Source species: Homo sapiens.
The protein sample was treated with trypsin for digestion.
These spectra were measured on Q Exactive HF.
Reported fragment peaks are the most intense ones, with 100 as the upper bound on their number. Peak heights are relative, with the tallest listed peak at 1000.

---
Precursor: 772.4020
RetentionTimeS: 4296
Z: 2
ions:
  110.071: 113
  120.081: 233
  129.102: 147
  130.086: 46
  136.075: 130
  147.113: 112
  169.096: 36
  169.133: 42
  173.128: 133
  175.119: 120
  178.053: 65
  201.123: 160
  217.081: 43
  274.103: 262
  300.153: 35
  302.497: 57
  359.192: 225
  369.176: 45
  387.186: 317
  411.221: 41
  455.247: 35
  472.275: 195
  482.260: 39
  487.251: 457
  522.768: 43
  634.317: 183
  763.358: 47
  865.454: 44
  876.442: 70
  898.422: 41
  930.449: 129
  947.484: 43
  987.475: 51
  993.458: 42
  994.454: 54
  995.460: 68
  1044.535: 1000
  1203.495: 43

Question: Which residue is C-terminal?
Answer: Lysine, K.

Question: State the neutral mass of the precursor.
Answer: Evaluating 2 × (m/z − 1.00728) gives 1542.789 Da.

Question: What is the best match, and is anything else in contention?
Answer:
- ISEGLPALEFPNEK | firm, 99%

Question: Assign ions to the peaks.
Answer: 120.081 imm. F; 129.102 y_1-H2O; 130.086 y_1-NH3; 147.113 y_1; 169.096 PA internal; 173.128 a_2; 201.123 b_2; 217.081 SE internal; 274.103 SEG internal; 300.153 EGL internal; 359.192 a_4; 369.176 b_4-H2O; 387.186 b_4; 411.221 PALE internal; 482.260 b_5-H2O; 487.251 y_4; 522.768 y_9++; 634.317 y_5; 763.358 y_6; 876.442 y_7; 930.449 y_8-NH3; 947.484 y_8; 1044.535 y_9

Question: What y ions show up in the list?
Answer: y1, y4, y5, y6, y7, y8 and y9.

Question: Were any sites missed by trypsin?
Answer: Missed sites: 0.

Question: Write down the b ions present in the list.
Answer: b2 and b4.